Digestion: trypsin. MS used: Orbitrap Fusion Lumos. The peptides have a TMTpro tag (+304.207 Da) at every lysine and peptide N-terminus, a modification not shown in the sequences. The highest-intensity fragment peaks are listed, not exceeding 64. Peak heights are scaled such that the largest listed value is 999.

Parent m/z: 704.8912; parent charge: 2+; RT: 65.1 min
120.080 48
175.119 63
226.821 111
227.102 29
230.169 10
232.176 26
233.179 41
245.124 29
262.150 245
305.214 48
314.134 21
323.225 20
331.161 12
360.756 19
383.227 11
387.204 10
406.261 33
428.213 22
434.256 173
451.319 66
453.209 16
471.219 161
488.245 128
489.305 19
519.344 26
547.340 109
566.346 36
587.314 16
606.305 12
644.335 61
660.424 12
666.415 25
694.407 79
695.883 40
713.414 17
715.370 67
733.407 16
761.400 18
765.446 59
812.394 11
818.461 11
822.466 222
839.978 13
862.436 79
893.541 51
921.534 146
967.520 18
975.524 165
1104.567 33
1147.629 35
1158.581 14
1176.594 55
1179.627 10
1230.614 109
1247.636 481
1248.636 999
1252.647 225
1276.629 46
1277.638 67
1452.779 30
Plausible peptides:
* ELFAGVPESR: 99%
Calculated mass: 1407.7683 Da
Precursor mass error: -0.3 ppm
Explained intensity: 45%
Bonds covered: 8 of 9
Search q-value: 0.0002
Peak annotations: y(1) +R (175.119); y(2) +S (262.150); y(4) +PE (488.245); y(5) +V (587.314); y(6) +G (644.335); y(7) +A (715.370); y(8) +F (862.436); y(9) +L (975.524); b(1) +E (434.256); b(2) +L (547.340); b(3) +F (694.407); b(4) +A (765.446); b(5) +G (822.466); b(6) +V (921.534); b(8) +PE (1147.629); y(2)-NH3 (245.124); y(4)-NH3 (471.219); a(1) (406.261); a(2) (519.344); a(3) (666.415); a(6) (893.541); precursor-H2O^2 (695.883); int(PE) (227.102); int(PES) (314.134); immonium F (120.080); intact tag (305.214)